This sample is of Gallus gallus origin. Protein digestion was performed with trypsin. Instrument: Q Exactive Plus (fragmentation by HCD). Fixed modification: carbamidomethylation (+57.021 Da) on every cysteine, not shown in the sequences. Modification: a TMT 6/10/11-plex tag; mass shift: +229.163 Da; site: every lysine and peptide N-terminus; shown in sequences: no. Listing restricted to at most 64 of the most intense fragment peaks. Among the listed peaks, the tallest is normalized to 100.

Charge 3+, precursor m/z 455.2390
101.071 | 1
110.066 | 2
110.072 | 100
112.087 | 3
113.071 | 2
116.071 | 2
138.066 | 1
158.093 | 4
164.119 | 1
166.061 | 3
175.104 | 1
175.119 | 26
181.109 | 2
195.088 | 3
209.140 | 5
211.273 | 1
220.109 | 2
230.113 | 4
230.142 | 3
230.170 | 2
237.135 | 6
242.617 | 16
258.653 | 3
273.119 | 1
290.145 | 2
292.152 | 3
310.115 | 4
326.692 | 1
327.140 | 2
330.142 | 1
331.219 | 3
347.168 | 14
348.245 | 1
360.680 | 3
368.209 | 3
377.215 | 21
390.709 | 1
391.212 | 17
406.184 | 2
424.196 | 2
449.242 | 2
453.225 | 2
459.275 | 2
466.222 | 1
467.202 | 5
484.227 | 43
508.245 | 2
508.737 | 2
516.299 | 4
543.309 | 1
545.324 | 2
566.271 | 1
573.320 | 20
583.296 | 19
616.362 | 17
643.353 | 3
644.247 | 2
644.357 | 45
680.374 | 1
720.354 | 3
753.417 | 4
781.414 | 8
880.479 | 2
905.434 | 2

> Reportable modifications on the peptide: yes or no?
No, none.

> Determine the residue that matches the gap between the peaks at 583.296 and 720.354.
Spacing 137.058 -> histidine (H), residue mass 137.059.

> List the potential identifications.
TQGGAHVHGDR
Assignment confidence: 99%

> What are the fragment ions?
101.071 [Imm-Q] | 110.072 [Imm-H] | 112.087 [Imm-R-NH3] | 158.093 [y1-NH3] | 175.119 [y1] | 195.088 [internal HG] | 209.140 [internal HV-CO] | 230.170 [whole tag] | 237.135 [internal HV] | 242.617 [y4++] | 273.119 [y2-NH3] | 290.145 [y2] | 292.152 [y5++] | 310.115 [internal HGD] | 330.142 [y3-NH3] | 331.219 [b1] | 347.168 [y3] | 360.680 [y6++] | 391.212 [b6++] | 453.225 [y9++] | 459.275 [b2] | 467.202 [y4-NH3] | 484.227 [y4] | 508.245 [y10-H2O++] | 508.737 [y10-NH3++] | 516.299 [b3] | 545.324 [a4] | 566.271 [y5-NH3] | 573.320 [b4] | 583.296 [y5] | 616.362 [a5] | 644.357 [b5] | 720.354 [y6] | 753.417 [a6] | 781.414 [b6] | 880.479 [b7] | 905.434 [y9]

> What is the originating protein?
Xylulose kinase (XYLB, A0A8V1A9R9), residues 44 to 54.

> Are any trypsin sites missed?
None present.

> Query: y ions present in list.
y1, y2, y3, y4, y5, y6 and y9.

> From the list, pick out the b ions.
b1, b2, b3, b4, b5, b6 and b7.